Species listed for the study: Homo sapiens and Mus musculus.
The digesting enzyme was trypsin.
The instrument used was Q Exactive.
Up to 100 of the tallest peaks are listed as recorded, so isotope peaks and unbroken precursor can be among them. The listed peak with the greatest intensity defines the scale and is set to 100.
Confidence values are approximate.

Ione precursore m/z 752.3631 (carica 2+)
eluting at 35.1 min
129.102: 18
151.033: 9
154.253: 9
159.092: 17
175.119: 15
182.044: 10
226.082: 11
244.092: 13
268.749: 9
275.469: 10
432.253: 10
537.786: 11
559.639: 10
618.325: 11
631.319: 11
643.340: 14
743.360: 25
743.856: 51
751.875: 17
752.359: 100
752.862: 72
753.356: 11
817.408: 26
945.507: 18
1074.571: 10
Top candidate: ENWEKAQADKER (prob. 0.99)
Molecular formula: C63H98N20O23; Theoretical neutral mass: 1502.7114 Da; Error: +0.2 ppm; Share of listed intensity explained: 75%; Protein: Large ribosomal subunit protein mL64 (GADD45GIP1, Q8TAE8); Species: Homo sapiens; Observed mass: 1502.712 Da; Order not fixed by the main ion series: E1-N2, A6-Q7, A8-D9, K10-E11
Fragment annotation: [(159.092, "imm. W"), (175.119, "y1"), (226.082, "b2-H2O"), (244.092, "b2"), (432.253, "y3"), (537.786, "y9 2+"), (618.325, "y5"), (743.360, "parent-H2O 2+"), (743.856, "parent-NH3 2+"), (752.359, "parent 2+"), (752.862, "parent 2+ isotope"), (817.408, "y7"), (945.507, "y8"), (1074.571, "y9")]